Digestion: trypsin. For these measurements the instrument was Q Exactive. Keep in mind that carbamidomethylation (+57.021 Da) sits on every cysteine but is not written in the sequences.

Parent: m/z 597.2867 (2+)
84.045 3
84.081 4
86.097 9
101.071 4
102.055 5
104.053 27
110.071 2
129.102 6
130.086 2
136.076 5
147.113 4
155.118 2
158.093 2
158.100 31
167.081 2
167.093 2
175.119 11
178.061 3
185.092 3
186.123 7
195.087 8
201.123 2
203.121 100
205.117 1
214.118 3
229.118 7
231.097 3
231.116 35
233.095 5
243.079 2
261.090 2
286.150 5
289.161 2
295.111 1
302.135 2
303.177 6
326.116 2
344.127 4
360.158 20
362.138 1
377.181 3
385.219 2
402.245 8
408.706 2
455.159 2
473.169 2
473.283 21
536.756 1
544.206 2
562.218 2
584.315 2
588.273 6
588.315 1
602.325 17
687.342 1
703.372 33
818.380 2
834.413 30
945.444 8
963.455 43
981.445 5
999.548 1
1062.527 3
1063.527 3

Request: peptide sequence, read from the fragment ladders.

The precursor ion at m/z 597.2867 carries charge 2+, so its neutral mass is 1192.559 Da.

y-ion ladder, read starting at the C-terminus, from H2O plus a proton (19.018):
y1 175.119: +156.101 = R
y2 303.177: +128.058 = Q
y3 402.245: +99.068 = V
y4 473.283: +71.038 = A
y5 602.325: +129.042 = E
y6 703.372: +101.047 = T
y7 834.413: +131.041 = M
y8 963.455: +129.042 = E
y9 1062.527: +99.072 = V
MH+ exceeds the last y ion by 131.04, corresponding to M

b ions read from the N-terminal end; the starting point is a proton (1.007):
b2 231.116: +230.109 = possibly E + T, or M + V
b3 360.158: +129.042 = E

Record: peptide MVEMTEAVQR, matched; mass 1192.558 Da, calculated.

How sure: secure
Explained peaks: y1 = 175.12 | y2 = 303.18 | y3 = 402.25 | y4 = 473.28 | y5 = 602.33 | y6 = 703.37 | y7 = 834.41 | y8 = 963.46 | y9 = 1062.53 | b2 = 231.12 | b3 = 360.16 | y1-17 = 158.09 | y2-17 = 286.15 | y3-17 = 385.22 | y5-18 = 584.32 | y7-18^2 = 408.71 | y8-18 = 945.44 | a2 = 203.12 | internal-VE-28 = 201.12 | internal-VE = 229.12 | internal-TE = 231.10 | internal-MT = 233.10 | internal-EM-18 = 243.08 | internal-EM = 261.09 | internal-TEA = 302.14 | internal-EMT-18 = 344.13 | internal-EMT = 362.14 | Imm-E-18 = 84.05 | Imm-Q = 101.07 | Imm-E = 102.06 | Imm-M = 104.05 | y9 M+1 = 1063.53